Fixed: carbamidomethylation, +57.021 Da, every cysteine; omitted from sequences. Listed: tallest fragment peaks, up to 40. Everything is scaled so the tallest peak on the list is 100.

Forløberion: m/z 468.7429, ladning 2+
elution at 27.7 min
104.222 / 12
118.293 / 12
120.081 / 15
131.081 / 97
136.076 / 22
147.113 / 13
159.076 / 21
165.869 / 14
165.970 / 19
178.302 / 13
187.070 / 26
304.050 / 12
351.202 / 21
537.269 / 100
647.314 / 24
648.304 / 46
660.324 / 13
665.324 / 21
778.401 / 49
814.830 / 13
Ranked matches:
* SAIQGEGFK 0.99
Theoretical neutral mass: 935.4712 Da
Mass error: +0.0 ppm
Share of listed intensity explained: 77%
Backbone bonds with an ion: 5 of 8
Organism: Bacillus amyloliquefaciens
Measured neutral mass: 935.471 Da
Peptide ends: one end was not made by the enzyme
Peak assignments: 120.081 = immonium F, 131.081 = a2, 147.113 = y1, 159.076 = b2, 187.070 = int(GE), 351.202 = y3, 537.269 = y5, 647.314 = y6-H2O, 648.304 = y6-NH3, 665.324 = y6, 778.401 = y7

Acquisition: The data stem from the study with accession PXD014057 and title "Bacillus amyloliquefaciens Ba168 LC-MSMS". Taxonomy: Bacillus amyloliquefaciens. The sample: strain: Ba168 (CGMCC 6462); material: culture supernatant proteins; medium: inorganic nitrogen medium (glucose, ammonium sulfate); time: 72 h; extract: ammonium sulfate precipitate, tryptic digest. The protease used was trypsin. Data were collected on Q Exactive.